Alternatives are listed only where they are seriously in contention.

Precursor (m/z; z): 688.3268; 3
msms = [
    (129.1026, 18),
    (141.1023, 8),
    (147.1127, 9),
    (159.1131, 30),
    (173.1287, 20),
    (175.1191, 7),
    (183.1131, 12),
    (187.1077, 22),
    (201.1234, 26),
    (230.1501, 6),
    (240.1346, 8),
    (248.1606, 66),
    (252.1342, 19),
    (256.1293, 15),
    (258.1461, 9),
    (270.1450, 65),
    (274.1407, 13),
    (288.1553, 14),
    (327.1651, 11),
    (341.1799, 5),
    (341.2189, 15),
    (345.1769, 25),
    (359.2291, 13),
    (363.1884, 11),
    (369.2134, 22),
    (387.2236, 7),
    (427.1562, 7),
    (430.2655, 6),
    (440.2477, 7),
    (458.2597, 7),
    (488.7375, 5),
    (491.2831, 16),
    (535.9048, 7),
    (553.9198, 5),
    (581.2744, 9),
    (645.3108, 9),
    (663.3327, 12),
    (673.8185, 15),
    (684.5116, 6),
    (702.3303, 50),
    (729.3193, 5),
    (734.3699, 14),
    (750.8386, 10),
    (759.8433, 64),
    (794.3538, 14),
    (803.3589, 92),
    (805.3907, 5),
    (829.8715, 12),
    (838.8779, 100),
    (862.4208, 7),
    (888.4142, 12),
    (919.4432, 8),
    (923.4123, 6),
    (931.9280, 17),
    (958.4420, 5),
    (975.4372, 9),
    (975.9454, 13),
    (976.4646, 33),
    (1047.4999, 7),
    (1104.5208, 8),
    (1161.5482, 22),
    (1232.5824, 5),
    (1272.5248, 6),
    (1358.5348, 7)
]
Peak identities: {"147.1127": "y1 +K", "248.1606": "y2 +T", "363.1884": "y3 +D", "491.2831": "y4 +K", "663.3327": "y6 +GD", "734.3699": "y7 +A", "862.4208": "y9 +GA", "919.4432": "y10 +G", "976.4646": "y11 +G", "488.7375": "y11^2", "1047.4999": "y12 +A", "1104.5208": "y13 +G", "1161.5482": "y14 +G", "581.2744": "y14^2", "1232.5824": "y15 +A", "645.3108": "y16^2 +G", "673.8185": "y17^2 +G", "702.3303": "y18^2 +G", "759.8433": "y19^2 +N(deam)", "803.3589": "y20^2 +S", "838.8779": "y21^2 +A", "888.4142": "y22^2 +V", "931.9280": "y23^2 +S", "975.4372": "y24^2 +S", "201.1234": "b2 +LS", "288.1553": "b3 +S", "387.2236": "b4 +V", "458.2597": "b5 +A", "129.1026": "y1-18", "230.1501": "y2-18", "345.1769": "y3-18", "750.8386": "y19-18^2", "794.3538": "y20-18^2", "829.8715": "y21-18^2", "923.4123": "y23-17^2", "183.1131": "b2-18", "270.1450": "b3-18", "369.2134": "b4-18", "440.2477": "b5-18", "173.1287": "a2", "359.2291": "a4", "430.2655": "a5", "159.1131": "internal SV-28", "187.1077": "internal SV", "240.1346": "internal SVA-18", "256.1293": "internal SSV-18", "258.1461": "internal SVA", "274.1407": "internal SSV", "975.9454": "y24^2 13C"}
Peptide: LSSVASN(deam)GGGAGGAGGGAAGDKDTK
Estimated probability: 0.99
Other possibilities: -
Mods: deamidation on N7 | Formula: C81H135N27O36 | Calculated monoisotopic mass: 2061.9563 Da | Mass error: +1.1 ppm | Matched intensity: 89% | Protein: Zinc finger protein 503 (ZNF503, Q96F45) | Position in protein: 134-158 | Protein's organism: Homo sapiens

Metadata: Species: Homo sapiens. Sample details: strain: HEK293T; medium: DMEM with 10% fetal calf serum and 2 mM glutamine; method: Q Exactive, HCD, label-free. The proteins underwent trypsin digestion. Fragmentation: HCD.